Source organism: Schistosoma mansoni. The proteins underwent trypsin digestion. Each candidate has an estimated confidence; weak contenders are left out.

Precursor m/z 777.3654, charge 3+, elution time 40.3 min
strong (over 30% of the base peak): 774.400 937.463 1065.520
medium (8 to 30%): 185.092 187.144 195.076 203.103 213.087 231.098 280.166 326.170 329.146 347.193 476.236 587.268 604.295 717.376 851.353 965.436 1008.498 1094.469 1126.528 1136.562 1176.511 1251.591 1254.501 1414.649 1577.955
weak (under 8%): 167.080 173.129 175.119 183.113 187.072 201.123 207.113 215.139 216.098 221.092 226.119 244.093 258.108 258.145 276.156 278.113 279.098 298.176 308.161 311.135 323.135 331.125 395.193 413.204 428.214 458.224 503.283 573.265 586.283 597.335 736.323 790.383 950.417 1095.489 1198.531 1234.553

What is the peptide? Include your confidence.
ETLSQDNKYDAGAYGLQEAEK
Match probability: 99%

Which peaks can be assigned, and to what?
y2 +EK (276.16), y3 +A (347.19), y4 +E (476.24), y5 +Q (604.30), y6 +L (717.38), y7 +G (774.40), y8 +Y (937.46), y9 +A (1008.50), y10 +G (1065.52), y11 +A (1136.56), y12 +D (1251.59), y13 +Y (1414.65), b2 +ET (231.10), y2-H2O (258.15), y4-H2O (458.22), y5-H2O (586.28), y5-NH3 (587.27), y12-NH3 (1234.55), b2-H2O (213.09), b3-H2O (326.17), b4-H2O (413.20), b10-H2O (1176.51), a2 (203.10), int LS-CO (173.13), int LS-H2O (183.11), int DA (187.07), int TL-CO (187.14), int LS (201.12), int TL (215.14), int SQ (216.10), int YG (221.09), int QD (244.09), int QE (258.11), int YD (279.10), int QEA-H2O (311.14), int QEA (329.15), int SQD (331.13), int GLQE (428.21)

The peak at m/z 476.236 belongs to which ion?
Ion: y4. m/z: 476.236. Corresponds to the last 4 residues (EAEK), charge 1+.